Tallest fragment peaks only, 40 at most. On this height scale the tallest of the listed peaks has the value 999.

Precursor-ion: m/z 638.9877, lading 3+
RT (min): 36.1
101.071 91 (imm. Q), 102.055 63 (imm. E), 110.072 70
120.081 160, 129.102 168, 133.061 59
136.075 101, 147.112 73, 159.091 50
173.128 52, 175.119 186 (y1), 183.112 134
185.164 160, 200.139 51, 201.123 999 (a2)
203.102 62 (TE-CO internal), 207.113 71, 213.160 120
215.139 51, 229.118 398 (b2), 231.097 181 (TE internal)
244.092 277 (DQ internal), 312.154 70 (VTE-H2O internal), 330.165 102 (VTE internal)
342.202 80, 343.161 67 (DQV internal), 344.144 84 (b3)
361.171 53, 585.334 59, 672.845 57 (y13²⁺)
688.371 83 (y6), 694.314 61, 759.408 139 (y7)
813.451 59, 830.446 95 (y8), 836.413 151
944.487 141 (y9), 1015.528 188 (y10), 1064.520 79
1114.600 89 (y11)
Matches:
#1 DLDQVTEVANAAEQAGKR (prob. 99%)
Modified residues: none; Theoretical neutral mass: 1913.9443 Da; Precursor error: -1.6 ppm; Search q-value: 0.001; Neutral mass: 1913.941 Da; Residues the ladder does not order: D1-L2, Q4-V5, T6-E7, E13-K17

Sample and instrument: Taxon: Prorocentrum donghaiense. Proteolysis was carried out with trypsin. Note that the data were acquired on Q Exactive HF with HCD fragmentation.